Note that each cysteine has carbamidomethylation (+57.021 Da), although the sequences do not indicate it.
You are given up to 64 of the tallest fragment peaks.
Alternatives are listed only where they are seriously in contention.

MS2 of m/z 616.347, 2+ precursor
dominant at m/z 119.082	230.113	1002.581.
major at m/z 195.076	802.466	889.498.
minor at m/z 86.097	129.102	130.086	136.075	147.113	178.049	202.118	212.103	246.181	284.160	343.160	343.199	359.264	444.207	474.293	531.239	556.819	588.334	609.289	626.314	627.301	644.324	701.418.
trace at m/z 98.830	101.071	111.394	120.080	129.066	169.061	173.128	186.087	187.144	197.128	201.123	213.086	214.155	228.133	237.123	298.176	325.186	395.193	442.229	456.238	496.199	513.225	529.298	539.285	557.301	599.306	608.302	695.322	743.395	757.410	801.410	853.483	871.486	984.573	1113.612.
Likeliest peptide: TQLSTLNDIVK, very high, 99%
Formula: C53H94N14O19
Backbone bonds with an ion: 9 of 10
From protein: Putative lipoprotein (PBR_1499, D8DTR5)
Location: 90-100
Species: Segatella baroniae
Observed mass: 1230.679 Da
Order not shown by the fragments: T1-Q2
Ions assigned: immonium L/I = 86.097, immonium Q = 101.071, y(1)-H2O = 129.102, y(1)-NH3 = 130.086, y(1) = 147.113, LS-CO internal = 173.128, LS internal = 201.123, a(2) = 202.118, b(2)-H2O = 212.103, b(2)-NH3 = 213.086, LN internal = 228.133, b(2) = 230.113, y(2) = 246.181, b(3)-H2O = 325.186, LND internal = 343.160, b(3) = 343.199, y(3) = 359.264, NDIV internal = 442.229, TLND internal = 444.207, y(4) = 474.293, y(10)-H2O 2+ = 556.819, y(5) = 588.334, y(6) = 701.418, y(7) = 802.466, y(8)-H2O = 871.486, y(8) = 889.498, y(9)-H2O = 984.573, y(9) = 1002.581, y(10)-NH3 = 1113.612

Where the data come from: Species sampled: Segatella baroniae B14. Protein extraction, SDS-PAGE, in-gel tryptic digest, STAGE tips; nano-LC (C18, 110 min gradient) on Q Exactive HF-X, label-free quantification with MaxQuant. Conditions of this sample: strain: B14; material: cells; medium: M2-B. Digestion: trypsin. The experiment used HCD for fragmentation.